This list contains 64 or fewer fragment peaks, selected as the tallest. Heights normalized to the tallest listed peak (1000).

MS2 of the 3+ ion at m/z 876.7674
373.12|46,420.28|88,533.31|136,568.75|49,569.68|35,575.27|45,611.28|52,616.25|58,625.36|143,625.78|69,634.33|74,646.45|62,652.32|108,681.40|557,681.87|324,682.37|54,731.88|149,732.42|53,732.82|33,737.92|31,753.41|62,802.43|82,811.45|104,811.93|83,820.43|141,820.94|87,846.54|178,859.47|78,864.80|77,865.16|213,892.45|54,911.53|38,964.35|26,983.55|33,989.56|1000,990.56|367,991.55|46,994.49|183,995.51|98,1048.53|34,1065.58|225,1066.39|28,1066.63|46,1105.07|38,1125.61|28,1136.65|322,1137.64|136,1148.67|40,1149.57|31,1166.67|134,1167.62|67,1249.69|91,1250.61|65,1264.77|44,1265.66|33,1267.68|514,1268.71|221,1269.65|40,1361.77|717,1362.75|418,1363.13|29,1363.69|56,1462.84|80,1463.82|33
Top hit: GHNGWVTQIATTPQFPDMILSASR via the M+1 peak - 90%
Mods: none; Theoretical neutral mass: 2626.2962 Da; Bond coverage: 9 of 23; Measured neutral mass: 2627.280 Da (M+1 peak)
Fragment annotation: 420.28 (y4) | 533.31 (y5) | 646.45 (y6) | 892.45 (y8) | 989.56 (y9) | 1136.65 (y10) | 1264.77 (y11) | 1361.77 (y12) | 681.40 (y12++) | 1462.84 (y13) | 731.88 (y13++) | 1249.69 (b12-NH3) | 859.47 (b16-H2O++) | 990.56 (y9 M+1) | 1250.61 (b12-NH3 M+1) | 1265.66 (y11 M+1) | 1362.75 (y12 M+1) | 1463.82 (y13 M+1)

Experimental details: Origin (species): Mus musculus. The sample: strain: B16F10; material: cells; genotype: Tet-inducible GFP-Apod. The protease here was trypsin. Analysis was carried out on LTQ Orbitrap Elite. Fragment tolerance: 0.5 m/z.